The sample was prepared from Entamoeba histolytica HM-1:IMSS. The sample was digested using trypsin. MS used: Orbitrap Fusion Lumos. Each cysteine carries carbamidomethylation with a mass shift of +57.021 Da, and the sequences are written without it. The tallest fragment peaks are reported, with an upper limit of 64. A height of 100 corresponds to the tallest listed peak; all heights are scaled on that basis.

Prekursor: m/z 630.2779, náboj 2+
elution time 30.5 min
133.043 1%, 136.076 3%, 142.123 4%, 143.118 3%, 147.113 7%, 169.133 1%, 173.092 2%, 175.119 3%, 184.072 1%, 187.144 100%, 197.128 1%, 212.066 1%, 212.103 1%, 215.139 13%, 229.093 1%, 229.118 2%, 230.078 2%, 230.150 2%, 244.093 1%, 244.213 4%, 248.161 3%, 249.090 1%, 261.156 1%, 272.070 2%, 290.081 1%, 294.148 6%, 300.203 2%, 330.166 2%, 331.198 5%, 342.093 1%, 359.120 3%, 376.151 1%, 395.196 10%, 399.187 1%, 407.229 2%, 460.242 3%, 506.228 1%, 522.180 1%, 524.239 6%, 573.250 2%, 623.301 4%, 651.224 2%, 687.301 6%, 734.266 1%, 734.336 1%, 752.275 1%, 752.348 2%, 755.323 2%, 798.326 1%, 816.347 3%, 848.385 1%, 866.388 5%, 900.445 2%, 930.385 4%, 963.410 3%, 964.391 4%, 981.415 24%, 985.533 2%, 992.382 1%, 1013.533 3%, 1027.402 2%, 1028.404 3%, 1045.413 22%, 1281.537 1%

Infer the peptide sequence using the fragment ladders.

Given a precursor m/z of 630.2779 and a charge of 2+, the neutral mass equals 1258.541 Da.

Here is the y series, read from the C-terminus and starting from water plus a proton (19.018):
y1 147.113: +128.095 = K
y2 294.148: +147.035 = M(+15.99)
y3 395.196: +101.048 = T
y4 524.239: +129.043 = E
y5 687.301: +163.062 = Y
y6 816.347: +129.046 = E
y7 930.385: +114.038 = N
y8 1045.413: +115.028 = D
What remains between the final y ion and the whole peptide (MH+)? 214.14 = tentatively L/I + T, order unknown

From a start of one proton (1.007), the b ions read from the N-terminal end:
b2 215.139: +214.132 = tentatively L/I + T, order unknown
b3 330.166: +115.027 = D
b5 573.250: +243.084 = tentatively D + Q, or E + N, or G + W, order unknown

From these steps alone: {214.132}DNEYETM(+15.99)K.

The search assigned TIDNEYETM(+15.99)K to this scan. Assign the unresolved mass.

214.132 = TI (calculated 214.132)
Total: 1258.539 Da calculated, 1258.541 Da from the precursor.

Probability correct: 0.99
Labelled peaks:
136.076,immonium Y
147.113,y1
187.144,a2
197.128,b2-18
215.139,b2
229.118,ID internal
230.078,DN internal
230.150,y2-64
244.093,NE internal
249.090,TM(+15.99) internal
294.148,y2
330.166,b3
331.198,y3-64
359.120,DNE internal
395.196,y3
460.242,y4-64
506.228,y4-18
522.180,DNEY internal
524.239,y4
573.250,b5
623.301,y5-64
687.301,y5
752.348,y6-64
798.326,y6-18
816.347,y6
866.388,y7-64
930.385,y7
981.415,y8-64
1027.402,y8-18
1028.404,y8-18 isotope
1045.413,y8